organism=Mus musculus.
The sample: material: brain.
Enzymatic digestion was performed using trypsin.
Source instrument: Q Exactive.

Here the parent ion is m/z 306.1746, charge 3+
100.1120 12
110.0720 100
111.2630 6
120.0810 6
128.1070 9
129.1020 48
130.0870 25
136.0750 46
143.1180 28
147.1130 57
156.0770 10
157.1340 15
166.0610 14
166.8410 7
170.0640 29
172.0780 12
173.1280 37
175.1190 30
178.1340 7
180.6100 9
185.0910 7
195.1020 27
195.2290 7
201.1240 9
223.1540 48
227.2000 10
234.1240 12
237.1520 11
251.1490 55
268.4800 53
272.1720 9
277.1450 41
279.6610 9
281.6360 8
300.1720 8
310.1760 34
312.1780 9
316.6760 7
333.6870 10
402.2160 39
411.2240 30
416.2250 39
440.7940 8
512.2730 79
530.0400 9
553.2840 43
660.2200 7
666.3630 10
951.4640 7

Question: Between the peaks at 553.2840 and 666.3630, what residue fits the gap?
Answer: The match is leucine or isoleucine (L/I): gap 113.0790, residue mass 113.0841.

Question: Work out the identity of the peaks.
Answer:
- 175.1190: y1
- 272.1720: y2
- 416.2250: y4
- 553.2840: y5
- 277.1450: y5++
- 666.3630: y6
- 333.6870: y6++
- 402.2160: y7++
- 268.4800: y7+++
- 251.1490: b2
- 279.6610: b5++
- 223.1540: a2
- 300.1720: parent-H2O+++
- 110.0720: imm(H)

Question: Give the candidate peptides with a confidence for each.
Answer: LHLHGSPR
Chance of being right: 0.99
Runners-up: -